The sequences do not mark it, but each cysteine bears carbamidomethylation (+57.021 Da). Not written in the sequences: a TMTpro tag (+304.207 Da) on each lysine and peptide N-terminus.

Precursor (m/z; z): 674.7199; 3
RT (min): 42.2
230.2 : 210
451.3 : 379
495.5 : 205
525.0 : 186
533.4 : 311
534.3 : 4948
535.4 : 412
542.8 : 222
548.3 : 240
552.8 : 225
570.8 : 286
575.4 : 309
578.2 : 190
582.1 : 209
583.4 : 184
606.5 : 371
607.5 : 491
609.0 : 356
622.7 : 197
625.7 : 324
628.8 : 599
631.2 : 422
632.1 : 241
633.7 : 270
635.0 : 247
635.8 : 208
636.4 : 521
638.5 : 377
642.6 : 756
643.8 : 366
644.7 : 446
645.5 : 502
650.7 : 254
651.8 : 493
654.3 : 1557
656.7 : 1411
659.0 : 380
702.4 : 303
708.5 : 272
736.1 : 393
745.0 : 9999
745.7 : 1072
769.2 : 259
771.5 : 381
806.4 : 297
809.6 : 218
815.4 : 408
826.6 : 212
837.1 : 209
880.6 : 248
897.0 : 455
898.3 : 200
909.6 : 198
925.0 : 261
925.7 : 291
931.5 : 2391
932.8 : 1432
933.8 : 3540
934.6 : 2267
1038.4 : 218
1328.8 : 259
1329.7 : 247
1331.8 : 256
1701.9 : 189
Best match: GGDPALIRETQEK, 0.99
Elemental formula: C75[13C]14H150N20[15N]4O28; Calculated monoisotopic mass: 2021.1402 Da; Mass error: -1.2 ppm; Intensity explained: 39%; Backbone bonds with an ion: 8 of 12; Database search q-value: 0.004; Measured neutral mass: 2021.138 Da; Order not fixed by the main ion series: G1-D3, I7-R8, Q11-E12
Matched peaks:
- y1, 451.3
- y3, 708.5
- y4, 809.6
- y10(2+), 745.0
- b3, 534.3
- b4, 631.2
- b5, 702.4
- b6, 815.4
- b8(2+), 542.8
- b9(2+), 607.5
- b3 M+1, 535.4

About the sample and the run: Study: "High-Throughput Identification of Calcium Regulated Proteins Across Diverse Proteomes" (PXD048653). This sample is of Homo sapiens origin. Conditions of this sample: strain: HEK293T; material: cell lysate, soluble fraction after heating; treatment: thermal gradient 42-62 °C (PISA); fraction: 2. The protein sample was treated with trypsin for digestion. Acquisition: CID on Orbitrap Eclipse. Low-resolution MS/MS; allow 0.5 m/z on fragment masses.